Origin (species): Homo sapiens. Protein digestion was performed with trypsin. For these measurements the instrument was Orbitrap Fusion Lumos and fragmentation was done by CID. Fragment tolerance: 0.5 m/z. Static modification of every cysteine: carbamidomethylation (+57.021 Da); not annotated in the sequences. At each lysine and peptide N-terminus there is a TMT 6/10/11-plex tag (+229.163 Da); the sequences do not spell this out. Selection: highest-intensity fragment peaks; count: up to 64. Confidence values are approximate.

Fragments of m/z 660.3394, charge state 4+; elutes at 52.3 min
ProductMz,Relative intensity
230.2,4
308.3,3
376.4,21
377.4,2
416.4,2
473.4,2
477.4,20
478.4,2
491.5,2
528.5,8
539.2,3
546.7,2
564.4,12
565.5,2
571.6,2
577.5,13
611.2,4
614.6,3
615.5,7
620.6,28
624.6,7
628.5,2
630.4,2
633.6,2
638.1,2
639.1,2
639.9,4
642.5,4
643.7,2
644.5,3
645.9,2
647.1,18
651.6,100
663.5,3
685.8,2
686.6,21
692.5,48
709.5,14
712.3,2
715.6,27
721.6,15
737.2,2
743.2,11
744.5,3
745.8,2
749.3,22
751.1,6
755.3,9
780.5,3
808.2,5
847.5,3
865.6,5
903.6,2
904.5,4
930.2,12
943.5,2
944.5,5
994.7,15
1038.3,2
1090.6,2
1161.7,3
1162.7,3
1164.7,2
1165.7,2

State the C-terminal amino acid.
It is lysine (K).

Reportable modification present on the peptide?
No, nothing to report.

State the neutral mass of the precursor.
By the relation M = (m/z − 1.00728) × 4, M is 2637.328 Da.

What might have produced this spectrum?
LEVDSHSLHGPVNDEESSTK 0.99

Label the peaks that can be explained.
376.4 y1 | 377.4 y1 iso1 | 477.4 y2 | 478.4 y2 iso1 | 564.4 y3 | 565.5 y3 iso1 | 620.6 b15^3+ | 624.6 b9^2+ | 651.6 y4 | 686.6 b4 | 692.5 b17^3+ or b11-H2O^2+ | 721.6 b18^3+ | 751.1 b12^2+ | 755.3 b19^3+ | 780.5 y5 | 808.2 b13^2+ | 930.2 b15^2+ | 994.7 b16^2+ | 1038.3 b17^2+

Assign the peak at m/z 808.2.
The signal at m/z 808.2 corresponds to b13^2+, namely the first 13 residues (LEVDSHSLHGPVN), charge 2+.

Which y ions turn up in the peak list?
y1, y2, y3, y4 and y5.

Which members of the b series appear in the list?
b4, b9, b12, b13, b15, b16, b17, b18 and b19.

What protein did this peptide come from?
RE1-silencing transcription factor (REST, Q13127), residues 523 to 542.